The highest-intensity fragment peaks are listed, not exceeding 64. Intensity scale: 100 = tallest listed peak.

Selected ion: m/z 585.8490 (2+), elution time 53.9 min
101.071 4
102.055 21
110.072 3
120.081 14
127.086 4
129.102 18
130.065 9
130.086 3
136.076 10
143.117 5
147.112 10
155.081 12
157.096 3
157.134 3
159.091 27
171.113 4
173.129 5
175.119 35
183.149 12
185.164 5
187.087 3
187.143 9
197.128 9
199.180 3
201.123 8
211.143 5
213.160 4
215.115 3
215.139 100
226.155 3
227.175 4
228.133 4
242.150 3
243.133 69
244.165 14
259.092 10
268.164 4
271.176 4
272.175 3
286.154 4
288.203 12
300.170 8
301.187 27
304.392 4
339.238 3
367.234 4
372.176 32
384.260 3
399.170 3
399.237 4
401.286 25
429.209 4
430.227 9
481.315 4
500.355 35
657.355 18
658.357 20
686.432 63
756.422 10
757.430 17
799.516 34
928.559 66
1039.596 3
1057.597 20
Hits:
* LEELWVLLR [99%]
Modifications: none
Elemental formula: C56H91N13O14
Calculated mass: 1169.6808 Da
Bond coverage: 8 of 8
Protein: Nucleoporin Nup54 alpha-helical domain-containing protein (PCOR1329_LOCUS52675, A0ABN9UZG8)
Residues: 70-78
Neutral mass: 1169.683 Da
Fragment annotation:
* 175.119 = y1
* 288.203 = y2
* 401.286 = y3
* 500.355 = y4
* 686.432 = y5
* 799.516 = y6
* 928.559 = y7
* 1057.597 = y8
* 243.133 = b2
* 372.176 = b3
* 271.176 = y2-NH3
* 384.260 = y3-NH3
* 1039.596 = y8-H2O
* 215.139 = a2
* 185.164 = VL-CO internal
* 199.180 = LL-CO internal
* 213.160 = VL internal
* 227.175 = LL internal
* 259.092 = EE internal
* 272.175 = LW-CO internal
* 286.154 = WV internal
* 300.170 = LW internal
* 399.237 = LWV internal
* 429.209 = ELW internal
* 102.055 = imm(E)
* 159.091 = imm(W)

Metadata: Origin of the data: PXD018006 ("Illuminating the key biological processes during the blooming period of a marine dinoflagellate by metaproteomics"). Sample origin: Prorocentrum donghaiense. The sample: material: cells (field phytoplankton); setting: coastal sea, dinoflagellate bloom area; extract: tryptic peptides, high-pH reversed-phase fraction. Protease used: trypsin. Spectra from Q Exactive HF, fragmentation method HCD.